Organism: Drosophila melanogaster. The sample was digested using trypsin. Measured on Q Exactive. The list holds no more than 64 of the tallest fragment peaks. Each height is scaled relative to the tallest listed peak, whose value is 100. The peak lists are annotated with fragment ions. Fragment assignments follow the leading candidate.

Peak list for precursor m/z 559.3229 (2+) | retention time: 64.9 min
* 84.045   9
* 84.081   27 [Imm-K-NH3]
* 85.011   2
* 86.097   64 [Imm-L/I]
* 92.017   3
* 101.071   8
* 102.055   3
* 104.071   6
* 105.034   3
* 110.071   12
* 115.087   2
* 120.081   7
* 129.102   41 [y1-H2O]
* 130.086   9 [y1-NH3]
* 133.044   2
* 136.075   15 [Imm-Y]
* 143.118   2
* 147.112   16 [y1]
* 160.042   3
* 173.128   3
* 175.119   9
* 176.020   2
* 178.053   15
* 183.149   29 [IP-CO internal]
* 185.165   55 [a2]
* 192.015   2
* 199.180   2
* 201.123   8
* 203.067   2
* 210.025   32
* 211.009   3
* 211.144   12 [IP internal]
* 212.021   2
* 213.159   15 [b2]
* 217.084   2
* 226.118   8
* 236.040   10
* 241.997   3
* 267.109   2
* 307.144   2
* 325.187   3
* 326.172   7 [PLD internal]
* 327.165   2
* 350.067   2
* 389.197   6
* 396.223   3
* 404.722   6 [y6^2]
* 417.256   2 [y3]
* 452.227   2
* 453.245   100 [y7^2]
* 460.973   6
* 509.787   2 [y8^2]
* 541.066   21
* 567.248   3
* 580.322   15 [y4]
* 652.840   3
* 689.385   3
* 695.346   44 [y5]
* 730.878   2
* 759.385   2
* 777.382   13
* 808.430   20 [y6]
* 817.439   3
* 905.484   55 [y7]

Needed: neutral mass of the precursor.
1116.631 Da, from (m/z − 1.00728) × 2.

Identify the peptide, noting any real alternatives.
VIPLDYNRK [very strong, 99%]

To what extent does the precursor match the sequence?
Computed m/z 559.3218, giving +1.9 ppm error.

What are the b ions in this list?
b2.

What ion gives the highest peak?
Identity of m/z 453.245: y7^2 - the last 7 residues (PLDYNRK), charge 2+.

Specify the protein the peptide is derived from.
Larval serum protein 1 gamma chain (Lsp1gamma, P11997), residues 594 to 602.